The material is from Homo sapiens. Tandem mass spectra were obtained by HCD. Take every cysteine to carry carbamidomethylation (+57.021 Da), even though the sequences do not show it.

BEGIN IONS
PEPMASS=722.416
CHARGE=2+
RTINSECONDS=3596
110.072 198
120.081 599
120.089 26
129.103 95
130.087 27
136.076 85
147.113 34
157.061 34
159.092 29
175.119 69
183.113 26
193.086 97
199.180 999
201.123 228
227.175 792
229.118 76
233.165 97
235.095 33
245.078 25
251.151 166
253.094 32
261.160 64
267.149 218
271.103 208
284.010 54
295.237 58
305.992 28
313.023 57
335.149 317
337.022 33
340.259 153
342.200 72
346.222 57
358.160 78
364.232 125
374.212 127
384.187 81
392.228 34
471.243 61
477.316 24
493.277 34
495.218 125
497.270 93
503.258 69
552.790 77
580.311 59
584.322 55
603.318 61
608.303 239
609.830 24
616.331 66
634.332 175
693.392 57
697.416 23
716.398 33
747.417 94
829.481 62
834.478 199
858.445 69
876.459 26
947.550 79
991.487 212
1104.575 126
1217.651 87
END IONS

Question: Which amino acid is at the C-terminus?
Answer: Aspartate, D.

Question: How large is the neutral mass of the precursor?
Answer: Taking the proton mass 1.00728 off the m/z and then multiplying by 2 gives 1442.817 Da.

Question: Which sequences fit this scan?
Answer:
* LIILDEIHLLHD	high, 99%

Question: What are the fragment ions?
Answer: y2 (271.103); y3 (384.187); y4 (497.270); y5 (634.332); y6 (747.417); y6++ (374.212); y7 (876.459); y8 (991.487); y9 (1104.575); y9++ (552.790); y10 (1217.651); b2 (227.175); b3 (340.259); b6 (697.416); b8 (947.550); y2-H2O (253.094); y7-H2O (858.445); a2 (199.180); internal-LD-CO (201.123); internal-LD (229.118); internal-DE (245.078); internal-IH (251.151); internal-LDE (358.160); internal-IHL (364.232); internal-ILDE (471.243); internal-IHLL (477.316); internal-EIHL (493.277); internal-DEIH (495.218); imm(H) (110.072)